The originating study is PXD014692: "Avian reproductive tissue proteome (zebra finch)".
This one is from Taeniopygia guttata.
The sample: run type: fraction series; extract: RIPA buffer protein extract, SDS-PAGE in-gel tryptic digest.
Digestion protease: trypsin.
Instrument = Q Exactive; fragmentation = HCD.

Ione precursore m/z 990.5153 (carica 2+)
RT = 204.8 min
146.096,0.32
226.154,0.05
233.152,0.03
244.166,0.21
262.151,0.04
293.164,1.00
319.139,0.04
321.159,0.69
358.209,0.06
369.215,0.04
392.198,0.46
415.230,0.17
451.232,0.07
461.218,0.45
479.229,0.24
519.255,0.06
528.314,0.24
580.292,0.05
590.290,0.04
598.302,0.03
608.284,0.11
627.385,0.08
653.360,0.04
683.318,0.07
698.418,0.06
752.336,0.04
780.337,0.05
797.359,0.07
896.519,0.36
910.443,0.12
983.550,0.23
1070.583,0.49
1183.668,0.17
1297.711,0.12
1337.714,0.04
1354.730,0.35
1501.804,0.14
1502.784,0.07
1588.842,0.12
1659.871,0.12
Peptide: [+26.0157]-FFASFGNLSSPTAVLGNPK (prob. 80%)
Measured neutral mass: 1979.016 Da
Explained peaks:
mz,ion
244.166,y2
358.209,y3
415.230,y4
528.314,y5
627.385,y6
698.418,y7
896.519,y9
983.550,y10
1070.583,y11
1183.668,y12
1297.711,y13
1354.730,y14
1501.804,y15
1588.842,y16
1659.871,y17
321.159,b2
392.198,b3
479.229,b4
683.318,b6
797.359,b7
910.443,b8
226.154,y2-H2O
1337.714,y14-NH3
461.218,b4-H2O
608.284,b5-H2O
780.337,b7-NH3
146.096,a1
293.164,a2
451.232,a4
319.139,int FGN
369.215,int PTAV